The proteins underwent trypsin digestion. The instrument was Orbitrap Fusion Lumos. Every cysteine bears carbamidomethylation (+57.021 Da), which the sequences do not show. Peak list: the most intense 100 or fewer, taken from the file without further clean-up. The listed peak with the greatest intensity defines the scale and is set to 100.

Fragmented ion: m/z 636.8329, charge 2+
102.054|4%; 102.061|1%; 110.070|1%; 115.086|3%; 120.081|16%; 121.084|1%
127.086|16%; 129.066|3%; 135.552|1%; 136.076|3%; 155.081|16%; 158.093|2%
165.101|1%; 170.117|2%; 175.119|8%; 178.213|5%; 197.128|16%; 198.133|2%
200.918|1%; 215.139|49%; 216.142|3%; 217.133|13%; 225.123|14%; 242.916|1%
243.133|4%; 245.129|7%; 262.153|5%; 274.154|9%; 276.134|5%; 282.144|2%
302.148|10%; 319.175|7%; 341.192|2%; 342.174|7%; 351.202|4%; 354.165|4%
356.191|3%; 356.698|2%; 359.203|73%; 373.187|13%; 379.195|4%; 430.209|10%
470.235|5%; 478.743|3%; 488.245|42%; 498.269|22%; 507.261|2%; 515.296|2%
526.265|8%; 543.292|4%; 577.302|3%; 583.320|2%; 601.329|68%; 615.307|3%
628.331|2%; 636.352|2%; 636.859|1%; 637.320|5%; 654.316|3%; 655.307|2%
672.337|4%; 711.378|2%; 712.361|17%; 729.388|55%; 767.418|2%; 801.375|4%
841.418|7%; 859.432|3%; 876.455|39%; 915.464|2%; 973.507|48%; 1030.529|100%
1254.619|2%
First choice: EIGPFQLEPSR
Probability: 0.99
Modifications: none; Monoisotopic mass: 1271.6510 Da; Share of listed intensity explained: 84%; Cleavages seen: 9 of 10; Order taken from the database: E1-I2
Peak identities: y1 at 175.119 | y2 at 262.153 | y3 at 359.203 | y4 at 488.245 | y5 at 601.329 | y6 at 729.388 | y7 at 876.455 | y8 at 973.507 | y9 at 1030.529 | b2 at 243.133 | b6 at 672.337 | y1-NH3 at 158.093 | y3-H2O at 341.192 | y3-NH3 at 342.174 | y4-H2O at 470.235 | y5-H2O at 583.320 | y6-H2O at 711.378 | y6-NH3 at 712.361 | y6-H2O^2 at 356.191 | y7-NH3 at 859.432 | y8-NH3^2 at 478.743 | y9-NH3^2 at 507.261 | b2-H2O at 225.123 | b3-H2O at 282.144 | b4-H2O at 379.195 | b5-H2O at 526.265 | b6-NH3 at 655.307 | a1 at 102.054 | a2 at 215.139 | int GP-CO at 127.086 | int GP at 155.081 | int PF-CO at 217.133 | int PF at 245.129 | int FQ at 276.134 | int GPF at 302.148 | int PFQ at 373.187 | int GPFQ at 430.209 | immonium F at 120.081 | immonium F M+1 at 121.084 | a2 M+1 at 216.142